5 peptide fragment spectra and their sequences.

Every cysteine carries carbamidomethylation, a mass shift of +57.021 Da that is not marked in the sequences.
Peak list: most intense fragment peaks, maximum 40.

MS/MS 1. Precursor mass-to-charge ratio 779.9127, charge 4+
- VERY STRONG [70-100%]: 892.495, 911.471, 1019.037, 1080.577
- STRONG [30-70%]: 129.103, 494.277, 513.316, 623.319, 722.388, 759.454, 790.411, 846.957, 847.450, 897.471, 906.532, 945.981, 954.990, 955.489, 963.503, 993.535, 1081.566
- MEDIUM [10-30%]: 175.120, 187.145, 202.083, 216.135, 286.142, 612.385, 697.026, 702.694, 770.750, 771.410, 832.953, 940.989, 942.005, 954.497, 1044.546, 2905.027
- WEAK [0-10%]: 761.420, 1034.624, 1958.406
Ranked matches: {"SNLLSRFTRNEFNLESKSTIGVEFATR": 0.90}
Modifications: none
Backbone bonds with an ion: 12 of 26
Measured neutral mass: 3115.622 Da
Matched peaks:
175.12,y1
202.08,b2
216.14,int(SK)
286.14,int(GVE)
494.28,y4
623.32,y5
722.39,y6
790.41,b13²⁺
846.96,b14²⁺
892.50,y8
911.47,b15²⁺
945.98,b16-H2O²⁺
954.99,b16²⁺
955.49,y17-H2O²⁺
993.54,y9
1019.04,b17²⁺
1080.58,y10

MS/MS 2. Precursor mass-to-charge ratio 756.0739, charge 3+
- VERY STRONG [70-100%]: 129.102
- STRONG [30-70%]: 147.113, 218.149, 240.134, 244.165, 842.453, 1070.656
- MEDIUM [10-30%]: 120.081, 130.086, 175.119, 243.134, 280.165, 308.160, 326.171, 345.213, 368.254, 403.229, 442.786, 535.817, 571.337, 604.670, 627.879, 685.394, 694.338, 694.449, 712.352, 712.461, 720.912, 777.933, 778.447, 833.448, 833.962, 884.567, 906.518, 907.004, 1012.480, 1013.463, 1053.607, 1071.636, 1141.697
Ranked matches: {"(pyro)-QTLEKENADLAGELRVLGQAK": 0.99}
Modifications: cyclisation to pyroglutamate on the N-terminus
Backbone bonds with an ion: 12 of 20
Measured neutral mass: 2265.200 Da
Matched peaks:
129.10,y1-H2O
130.09,y1-NH3
147.11,y1
218.15,y2
243.13,int(LE)
308.16,b3-H2O
326.17,b3
403.23,y4
442.79,y8²⁺
535.82,y10²⁺
571.34,y11²⁺
627.88,y12²⁺
685.39,y13²⁺
694.34,b6-H2O
712.35,b6
720.91,y14²⁺
777.93,y15²⁺
833.45,y16-H2O²⁺
842.45,y16²⁺
884.57,y8
1053.61,y10-NH3

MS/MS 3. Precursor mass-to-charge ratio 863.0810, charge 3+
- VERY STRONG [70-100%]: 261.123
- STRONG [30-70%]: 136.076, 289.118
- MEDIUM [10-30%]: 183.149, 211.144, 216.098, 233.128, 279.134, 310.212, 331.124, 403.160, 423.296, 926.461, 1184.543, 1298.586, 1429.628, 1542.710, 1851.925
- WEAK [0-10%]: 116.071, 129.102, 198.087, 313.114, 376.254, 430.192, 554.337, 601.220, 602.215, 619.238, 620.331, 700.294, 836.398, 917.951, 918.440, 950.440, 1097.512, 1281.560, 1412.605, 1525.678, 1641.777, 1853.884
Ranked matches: {"(ac)-TYNTDVPLVLMNSFNTDEDTKK": 0.99}
Modifications: acetylation on the N-terminus
Backbone bonds with an ion: 11 of 21
Measured neutral mass: 2586.221 Da
Matched peaks:
116.07,a1
129.10,y1-H2O
136.08,immonium Y
183.15,int(PL-CO)
198.09,int(NT-H2O)
211.14,int(PL)
216.10,int(NT)
279.13,a2
289.12,b2-H2O
310.21,int(VPL)
313.11,int(NTD-H2O)
331.12,int(NTD)
376.25,y3
403.16,b3-H2O
423.30,int(PLVL)
430.19,int(NTDV)
554.34,int(PLVLM)
619.24,b5-H2O
620.33,y5
836.40,y7
917.95,y16-NH3²⁺
926.46,y16²⁺
950.44,y8
1097.51,y9
1184.54,y10
1281.56,y11-NH3
1298.59,y11
1412.61,y12-NH3
1429.63,y12
1525.68,y13-NH3
1542.71,y13
1641.78,y14
1851.93,y16

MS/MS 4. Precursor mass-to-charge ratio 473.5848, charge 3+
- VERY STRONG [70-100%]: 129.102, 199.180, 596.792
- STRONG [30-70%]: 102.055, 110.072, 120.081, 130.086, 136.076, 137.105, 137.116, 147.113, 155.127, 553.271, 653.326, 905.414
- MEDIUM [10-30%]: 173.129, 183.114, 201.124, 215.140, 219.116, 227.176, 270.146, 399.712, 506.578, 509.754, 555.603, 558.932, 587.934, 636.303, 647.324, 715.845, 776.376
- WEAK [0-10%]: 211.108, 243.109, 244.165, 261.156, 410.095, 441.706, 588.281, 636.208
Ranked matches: {"IISSIEQ(deam)KEENK": 0.90, "IISSIEQKEEN(deam)K": 0.10}
Modifications: deamidation on Q7
Backbone bonds with an ion: 9 of 11
Measured neutral mass: 1417.733 Da
Matched peaks (best match):
102.06,immonium E
129.10,y1-H2O
130.09,y1-NH3
147.11,y1
199.18,a2
227.18,b2
261.16,y2
509.75,y8²⁺
553.27,y9²⁺
588.28,y10-NH3²⁺
596.79,y10²⁺
647.32,y5
653.33,y11²⁺
776.38,y6
905.41,y7

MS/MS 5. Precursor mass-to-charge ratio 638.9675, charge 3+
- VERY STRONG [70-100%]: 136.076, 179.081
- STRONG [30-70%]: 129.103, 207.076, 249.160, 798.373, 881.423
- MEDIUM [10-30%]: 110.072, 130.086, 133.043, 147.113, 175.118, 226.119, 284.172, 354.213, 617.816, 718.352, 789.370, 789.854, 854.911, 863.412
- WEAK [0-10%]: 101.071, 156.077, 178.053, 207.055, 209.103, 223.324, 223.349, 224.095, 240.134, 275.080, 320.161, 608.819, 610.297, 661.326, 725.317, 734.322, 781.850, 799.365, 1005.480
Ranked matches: {"(carb)-YLCNSPQKPNDRDHK": 0.99}
Modifications: carbamylation on the N-terminus
Backbone bonds with an ion: 8 of 14
Measured neutral mass: 1913.881 Da
Matched peaks:
101.07,immonium Q
110.07,immonium H
129.10,y1-H2O
130.09,y1-NH3
133.04,immonium C(cam)
136.08,immonium Y
147.11,y1
179.08,a1
207.08,b1
226.12,int(PQ)
275.08,int(CN)
284.17,y2
320.16,b2
354.21,int(PQK)
608.82,y10-H2O²⁺
617.82,y10²⁺
661.33,y11²⁺
718.35,y12²⁺
789.37,y13-H2O²⁺
789.85,y13-NH3²⁺
798.37,y13²⁺
854.91,y14²⁺
863.41,y7-H2O
881.42,y7

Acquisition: The analysed material came from Homo sapiens. The protease here was trypsin. Fragment ions were generated by HCD.